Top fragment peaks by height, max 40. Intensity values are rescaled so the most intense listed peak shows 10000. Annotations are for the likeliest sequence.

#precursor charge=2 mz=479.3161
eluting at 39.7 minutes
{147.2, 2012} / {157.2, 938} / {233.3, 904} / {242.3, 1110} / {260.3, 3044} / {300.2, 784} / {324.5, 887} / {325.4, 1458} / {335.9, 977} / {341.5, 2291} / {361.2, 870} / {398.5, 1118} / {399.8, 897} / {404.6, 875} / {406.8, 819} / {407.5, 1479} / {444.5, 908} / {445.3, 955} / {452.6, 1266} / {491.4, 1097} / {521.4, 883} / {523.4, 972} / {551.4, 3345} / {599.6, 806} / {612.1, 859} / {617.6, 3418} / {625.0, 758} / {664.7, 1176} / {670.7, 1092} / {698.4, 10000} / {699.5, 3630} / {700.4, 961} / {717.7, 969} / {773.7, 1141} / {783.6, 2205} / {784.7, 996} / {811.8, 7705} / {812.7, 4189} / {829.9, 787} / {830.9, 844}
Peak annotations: y1+ at 147.2 | a2+ at 157.2 | y2-H2O+ at 242.3 | y2+ at 260.3 | b3-NH3+ at 324.5 | b3+ at 341.5 | y3+ at 407.5 | b5+ at 551.4 | y5+ at 617.6 | b6+ at 698.4 | b6+ isotope at 699.5 | y6+ at 773.7 | b7+ at 811.8 | b7+ isotope at 812.7
ID: AIRPLFLK [very high]
Molecular formula: C47H80N12O9; Monoisotopic mass: 956.6171 Da; Mass error: +0.5 ppm; Cleavages seen: 5 of 7; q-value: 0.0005; From protein: Receptor expression-enhancing protein 6 (REEP6, A0A8D0W8W5); Protein positions: 139-146; Measured neutral mass: 956.618 Da

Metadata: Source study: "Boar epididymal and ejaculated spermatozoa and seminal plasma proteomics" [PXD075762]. The sample under study is from Sus scrofa domesticus. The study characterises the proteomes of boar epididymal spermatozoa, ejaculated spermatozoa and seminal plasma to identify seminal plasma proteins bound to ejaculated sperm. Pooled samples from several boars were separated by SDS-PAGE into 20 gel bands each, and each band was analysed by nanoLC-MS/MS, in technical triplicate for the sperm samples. Peptides were produced with trypsin as the protease. Acquired on LTQ Orbitrap Velos with CID. The fragment scans are low resolution (about ±0.5 m/z).